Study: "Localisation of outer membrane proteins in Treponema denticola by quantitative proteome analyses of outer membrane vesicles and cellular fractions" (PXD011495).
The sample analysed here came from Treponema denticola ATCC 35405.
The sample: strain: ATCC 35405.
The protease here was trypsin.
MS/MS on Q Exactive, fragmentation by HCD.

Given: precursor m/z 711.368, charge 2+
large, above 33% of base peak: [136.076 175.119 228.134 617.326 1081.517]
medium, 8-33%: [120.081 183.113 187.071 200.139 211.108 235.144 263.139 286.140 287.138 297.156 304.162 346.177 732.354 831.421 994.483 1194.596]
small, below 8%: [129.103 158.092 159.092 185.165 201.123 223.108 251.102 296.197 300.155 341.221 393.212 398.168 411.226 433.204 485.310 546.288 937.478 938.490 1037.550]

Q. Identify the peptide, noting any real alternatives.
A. LNLSYVDALEER, probability 99%

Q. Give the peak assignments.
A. 136.076 (immonium Y), 158.092 (y1-NH3), 175.119 (y1), 183.113 (int(LS-H2O)), 187.071 (int(DA)), 200.139 (a2), 201.123 (int(LS)), 211.108 (b2-NH3), 223.108 (int(SY-CO)), 228.134 (b2), 235.144 (int(YV-CO)), 251.102 (int(SY)), 263.139 (int(YV)), 286.140 (int(VDA)), 287.138 (y2-NH3), 300.155 (int(DAL)), 304.162 (y2), 341.221 (b3), 411.226 (b4-NH3), 433.204 (y3), 546.288 (y4), 617.326 (y5), 732.354 (y6), 831.421 (y7), 994.483 (y8), 1081.517 (y9), 1194.596 (y10)

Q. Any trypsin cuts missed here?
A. None.

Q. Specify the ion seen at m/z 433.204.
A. m/z 433.204 is y3: the last 3 residues (EER), charge 1+.